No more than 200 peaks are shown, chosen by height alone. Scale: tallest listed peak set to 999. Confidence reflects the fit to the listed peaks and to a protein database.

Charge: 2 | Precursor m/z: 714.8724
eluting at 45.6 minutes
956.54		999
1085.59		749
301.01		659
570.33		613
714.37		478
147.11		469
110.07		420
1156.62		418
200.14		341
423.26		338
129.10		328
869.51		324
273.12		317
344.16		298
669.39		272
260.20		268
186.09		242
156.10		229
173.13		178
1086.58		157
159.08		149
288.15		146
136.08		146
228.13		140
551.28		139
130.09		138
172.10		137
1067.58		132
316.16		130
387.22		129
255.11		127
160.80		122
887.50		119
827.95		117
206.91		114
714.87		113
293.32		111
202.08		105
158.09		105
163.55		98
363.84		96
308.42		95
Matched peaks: 147.11 (y(1)), 260.20 (y(2)), 423.26 (y(3)), 570.33 (y(4)), 669.39 (y(5)), 869.51 (y(6)), 956.54 (y(7)), 1085.59 (y(8)), 1156.62 (y(9)), 159.08 (b(2)), 273.12 (b(3)), 344.16 (b(4)), 129.10 (y(1)-H2O), 130.09 (y(1)-NH3), 1067.58 (y(8)-H2O), 255.11 (b(3)-H2O), 316.16 (a(4)), 714.87 (parent^2), 158.09 (internal-NA-CO), 186.09 (internal-NA), 202.08 (internal-SN), 288.15 (internal-SK[Lactyl]), 387.22 (internal-SK[Lactyl]V), 136.08 (imm Y), 1086.58 (y(8) iso1)
Possible sequences:
  ASNAESK[Lactyl]VFYLK - 0.90
PTMs: lactylation on K7
Error: +0.4 ppm
Bond coverage: 10 of 11
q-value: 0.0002
Residues the ladder does not order: A1-S2

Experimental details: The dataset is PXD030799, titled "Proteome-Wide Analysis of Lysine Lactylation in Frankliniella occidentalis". Taxonomy: Frankliniella sp. BIOUG14947-G11. Recorded for this sample: material: whole insect; extract: anti-lactyllysine immunoaffinity enrichment. Cleavage enzyme: trypsin. Fragmentation was carried out by HCD, with Q Exactive HF as the instrument.